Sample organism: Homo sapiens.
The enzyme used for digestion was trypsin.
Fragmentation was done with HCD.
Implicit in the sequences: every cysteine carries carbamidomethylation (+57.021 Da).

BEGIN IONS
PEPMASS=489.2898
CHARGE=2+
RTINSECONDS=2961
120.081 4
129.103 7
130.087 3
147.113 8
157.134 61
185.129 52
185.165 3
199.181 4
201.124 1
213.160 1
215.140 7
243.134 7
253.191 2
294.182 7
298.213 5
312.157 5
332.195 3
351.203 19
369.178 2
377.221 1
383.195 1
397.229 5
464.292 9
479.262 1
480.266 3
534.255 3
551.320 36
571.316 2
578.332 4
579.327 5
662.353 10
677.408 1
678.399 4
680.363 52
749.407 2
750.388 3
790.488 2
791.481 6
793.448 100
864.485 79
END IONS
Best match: IAIESLGFK
Match probability: 99%
Elemental formula: C46H76N10O13
Mass error: +5.8 ppm
Explained intensity: 89%
Bond coverage: 8 of 8
Protein: S-adenosylmethionine sensor upstream of mTORC1 (SAMTOR, Q1RMZ1)
Residues: 295-303
Neutral mass: 976.565 Da
Stretches of unproven order: none
Explained peaks: 120.081: imm(F) | 129.103: y1-H2O | 130.087: y1-NH3 | 147.113: y1 | 157.134: a2 | 185.129: b2 | 201.124: int(SL) | 215.140: int(IE-CO) | 243.134: int(IE) | 294.182: y2 | 298.213: b3 | 351.203: y3 | 397.229: y7++ | 464.292: y4 | 551.320: y5 | 662.353: y6-H2O | 680.363: y6 | 793.448: y7 | 864.485: y8